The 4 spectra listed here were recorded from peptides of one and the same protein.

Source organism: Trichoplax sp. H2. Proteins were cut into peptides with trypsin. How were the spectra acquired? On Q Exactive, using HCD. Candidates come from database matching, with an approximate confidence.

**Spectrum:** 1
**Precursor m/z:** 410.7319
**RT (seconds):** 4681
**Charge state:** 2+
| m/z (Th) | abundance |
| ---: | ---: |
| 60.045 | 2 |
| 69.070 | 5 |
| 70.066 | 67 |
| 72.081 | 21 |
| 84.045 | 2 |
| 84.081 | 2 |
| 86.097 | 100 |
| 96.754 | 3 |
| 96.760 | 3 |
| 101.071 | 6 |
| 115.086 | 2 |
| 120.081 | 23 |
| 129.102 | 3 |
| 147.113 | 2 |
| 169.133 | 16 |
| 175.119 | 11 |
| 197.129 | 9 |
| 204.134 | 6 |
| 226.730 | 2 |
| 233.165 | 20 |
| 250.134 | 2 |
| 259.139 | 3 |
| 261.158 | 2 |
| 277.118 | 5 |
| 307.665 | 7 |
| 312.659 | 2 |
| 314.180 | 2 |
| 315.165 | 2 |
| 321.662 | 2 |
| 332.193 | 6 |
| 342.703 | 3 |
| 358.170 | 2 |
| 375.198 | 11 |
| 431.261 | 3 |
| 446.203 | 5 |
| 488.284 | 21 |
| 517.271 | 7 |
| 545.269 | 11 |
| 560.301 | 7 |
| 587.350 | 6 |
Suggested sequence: IFEVQGK, probability 95%
Fragment matches: 72.081 immonium V, 84.045 immonium E-H2O, 84.081 immonium K-NH3, 86.097 immonium L/I, 101.071 immonium Q, 120.081 immonium F, 129.102 y1-H2O, 147.113 y1, 204.134 y2, 233.165 a2, 261.158 b2, 277.118 internal FE, 314.180 y3-H2O, 315.165 y3-NH3, 332.193 y3, 431.261 y4, 560.301 y5

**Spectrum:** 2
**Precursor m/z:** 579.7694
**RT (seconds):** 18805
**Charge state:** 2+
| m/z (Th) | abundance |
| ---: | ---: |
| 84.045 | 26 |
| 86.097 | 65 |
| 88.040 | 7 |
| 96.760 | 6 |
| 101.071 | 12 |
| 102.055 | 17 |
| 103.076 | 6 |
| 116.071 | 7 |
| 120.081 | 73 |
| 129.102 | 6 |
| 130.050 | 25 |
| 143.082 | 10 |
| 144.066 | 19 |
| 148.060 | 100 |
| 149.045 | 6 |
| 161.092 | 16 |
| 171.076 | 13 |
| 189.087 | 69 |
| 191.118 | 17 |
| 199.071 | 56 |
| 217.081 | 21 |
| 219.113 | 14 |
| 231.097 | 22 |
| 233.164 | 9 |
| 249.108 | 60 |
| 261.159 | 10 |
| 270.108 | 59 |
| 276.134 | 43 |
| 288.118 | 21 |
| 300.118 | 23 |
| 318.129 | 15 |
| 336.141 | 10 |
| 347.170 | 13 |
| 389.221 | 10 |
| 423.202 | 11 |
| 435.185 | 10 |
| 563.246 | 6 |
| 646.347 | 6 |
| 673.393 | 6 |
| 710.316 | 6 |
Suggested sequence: DTAFQFLSTE, probability 99%
Fragment matches: 84.045 immonium E-H2O, 86.097 immonium L/I, 88.040 a1, 101.071 immonium Q, 102.055 immonium E, 120.081 immonium F, 130.050 y1-H2O, 148.060 y1, 189.087 a2, 191.118 internal AF-CO, 199.071 b2-H2O, 217.081 b2, 219.113 internal AF, 231.097 y2-H2O, 233.164 internal FL-CO, 249.108 y2, 261.159 internal FL, 270.108 b3-H2O, 276.134 internal FQ, 288.118 b3, 318.129 y3-H2O, 336.141 y3, 347.170 internal AFQ, 389.221 internal QFL, 423.202 internal FQF, 435.185 b4, 563.246 b5, 710.316 b6

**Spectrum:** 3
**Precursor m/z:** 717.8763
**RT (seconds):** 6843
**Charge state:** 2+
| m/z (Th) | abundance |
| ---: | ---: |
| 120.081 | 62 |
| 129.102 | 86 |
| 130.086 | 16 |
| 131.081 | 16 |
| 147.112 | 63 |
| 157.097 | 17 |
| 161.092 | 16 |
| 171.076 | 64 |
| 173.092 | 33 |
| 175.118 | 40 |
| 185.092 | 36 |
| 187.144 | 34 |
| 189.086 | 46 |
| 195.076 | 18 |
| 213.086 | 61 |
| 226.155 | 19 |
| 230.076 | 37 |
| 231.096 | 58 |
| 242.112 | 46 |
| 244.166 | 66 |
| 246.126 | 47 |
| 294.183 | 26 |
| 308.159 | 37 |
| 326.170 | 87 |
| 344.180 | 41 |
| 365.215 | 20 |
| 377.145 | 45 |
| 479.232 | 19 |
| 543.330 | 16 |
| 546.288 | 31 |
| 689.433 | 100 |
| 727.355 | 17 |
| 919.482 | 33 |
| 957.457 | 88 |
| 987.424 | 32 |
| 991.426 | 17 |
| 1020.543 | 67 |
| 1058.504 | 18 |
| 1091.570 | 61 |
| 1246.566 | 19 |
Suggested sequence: ETIATDDPKVAFK, probability 99%
Fragment matches: 120.081 immonium F, 129.102 y1-H2O, 130.086 y1-NH3, 147.112 y1, 173.092 internal AT, 213.086 b2-H2O, 226.155 internal PK, 231.096 b2, 294.183 y2, 326.170 b3-H2O, 344.180 b3, 365.215 y3, 543.330 internal PKVAF, 546.288 y10++, 689.433 y6, 919.482 y8, 1020.543 y9, 1091.570 y10

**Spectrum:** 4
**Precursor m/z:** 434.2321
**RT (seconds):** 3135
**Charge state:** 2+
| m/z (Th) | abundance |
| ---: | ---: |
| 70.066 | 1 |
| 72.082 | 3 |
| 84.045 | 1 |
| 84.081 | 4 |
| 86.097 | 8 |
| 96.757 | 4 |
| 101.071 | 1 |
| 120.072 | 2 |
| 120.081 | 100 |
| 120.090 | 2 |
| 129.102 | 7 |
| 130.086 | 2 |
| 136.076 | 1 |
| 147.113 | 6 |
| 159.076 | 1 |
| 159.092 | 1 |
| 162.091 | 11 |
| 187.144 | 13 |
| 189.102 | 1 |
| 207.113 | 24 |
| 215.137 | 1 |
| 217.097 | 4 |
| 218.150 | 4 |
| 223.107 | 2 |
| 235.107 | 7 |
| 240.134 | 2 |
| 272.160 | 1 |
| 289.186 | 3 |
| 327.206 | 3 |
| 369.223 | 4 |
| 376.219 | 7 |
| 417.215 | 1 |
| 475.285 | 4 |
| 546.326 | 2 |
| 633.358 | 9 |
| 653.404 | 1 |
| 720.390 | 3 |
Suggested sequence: FSSAVSAAK, probability 99%
Fragment matches: 72.082 immonium V, 84.081 immonium K-NH3, 120.081 immonium F, 129.102 y1-H2O, 130.086 y1-NH3, 147.113 y1, 159.076 internal SA, 207.113 a2, 217.097 b2-H2O, 218.150 y2, 235.107 b2, 272.160 y3-NH3, 289.186 y3, 376.219 y4, 475.285 y5, 546.326 y6, 633.358 y7, 720.390 y8

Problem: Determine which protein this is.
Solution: Malate dehydrogenase (TRIADDRAFT_63987, B3S0L5, Trichoplax adhaerens).

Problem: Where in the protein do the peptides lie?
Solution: ETIATDDPKVAFK (134-146), IFEVQGK (175-181), FSSAVSAAK (291-299), DTAFQFLSTE (376-385).

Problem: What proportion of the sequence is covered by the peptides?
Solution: The covered part amounts to 39 of 385 residues (10%).